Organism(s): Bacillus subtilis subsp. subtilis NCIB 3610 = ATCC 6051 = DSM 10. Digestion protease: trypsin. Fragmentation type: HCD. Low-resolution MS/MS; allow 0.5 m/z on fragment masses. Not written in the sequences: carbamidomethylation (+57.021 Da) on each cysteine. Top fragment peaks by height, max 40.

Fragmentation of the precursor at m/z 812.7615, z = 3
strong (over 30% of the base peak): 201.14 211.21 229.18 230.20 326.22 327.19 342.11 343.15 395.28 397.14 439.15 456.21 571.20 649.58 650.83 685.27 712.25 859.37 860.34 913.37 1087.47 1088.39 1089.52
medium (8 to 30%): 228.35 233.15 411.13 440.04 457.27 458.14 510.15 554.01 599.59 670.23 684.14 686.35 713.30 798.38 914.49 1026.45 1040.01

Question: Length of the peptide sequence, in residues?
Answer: 21 amino acid residues.

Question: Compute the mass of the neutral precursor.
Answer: It is 2435.263 Da, since (m/z − 1.00728) × 3 gives that value.

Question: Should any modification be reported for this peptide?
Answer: None to report.

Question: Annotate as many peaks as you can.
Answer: 395.28 = y3; 712.25 = y6; 859.37 = y7; 1087.47 = y9; 649.58 = y11^2+; 229.18 = b2; 342.11 = b3; 456.21 = b4; 571.20 = b5; 798.38 = b7; 913.37 = b8; 1026.45 = b9; 439.15 = b4-NH3; 201.14 = a2; 713.30 = y6 isotope; 860.34 = y7 isotope; 914.49 = b8 isotope

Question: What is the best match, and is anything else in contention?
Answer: DILNDINDILPLDLFSTETFK (99%)